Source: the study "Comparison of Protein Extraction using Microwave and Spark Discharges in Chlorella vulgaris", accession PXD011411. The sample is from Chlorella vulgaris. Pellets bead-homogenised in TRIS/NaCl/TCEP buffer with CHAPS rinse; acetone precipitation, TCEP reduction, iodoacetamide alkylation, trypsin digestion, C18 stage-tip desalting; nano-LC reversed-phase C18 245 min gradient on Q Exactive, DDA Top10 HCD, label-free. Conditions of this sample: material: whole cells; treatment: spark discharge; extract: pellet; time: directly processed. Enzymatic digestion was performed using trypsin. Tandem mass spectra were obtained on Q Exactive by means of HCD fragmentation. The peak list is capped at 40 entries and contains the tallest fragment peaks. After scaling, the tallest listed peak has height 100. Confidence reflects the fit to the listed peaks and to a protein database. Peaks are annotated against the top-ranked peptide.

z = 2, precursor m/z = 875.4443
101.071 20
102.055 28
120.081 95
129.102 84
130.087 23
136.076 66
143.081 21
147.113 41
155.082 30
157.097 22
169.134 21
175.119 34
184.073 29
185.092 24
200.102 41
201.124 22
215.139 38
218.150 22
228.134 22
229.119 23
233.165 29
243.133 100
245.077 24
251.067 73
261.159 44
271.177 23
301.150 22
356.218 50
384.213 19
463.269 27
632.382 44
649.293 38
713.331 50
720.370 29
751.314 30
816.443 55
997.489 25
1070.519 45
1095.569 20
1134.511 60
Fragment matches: immonium E (102.055), immonium F (120.081), y1-H2O (129.102), y1-NH3 (130.087), immonium Y (136.076), y1 (147.113), a2 (215.139), b2 (243.133), b3 (356.218), y10-CH4SO (1070.519), y10 (1134.511)
Best hit: LELFLPEDYPM(ox)AAPK [90%]
Mods: oxidation on M11
Molecular formula: C82H124N16O24S
Error: +2.6 ppm
Matched intensity: 42%
Bonds covered: 4 of 14
Species: Chlorella vulgaris
Measured neutral mass: 1748.874 Da
Residues whose order the peaks leave open: L1-E2, F4-L5, P6-P14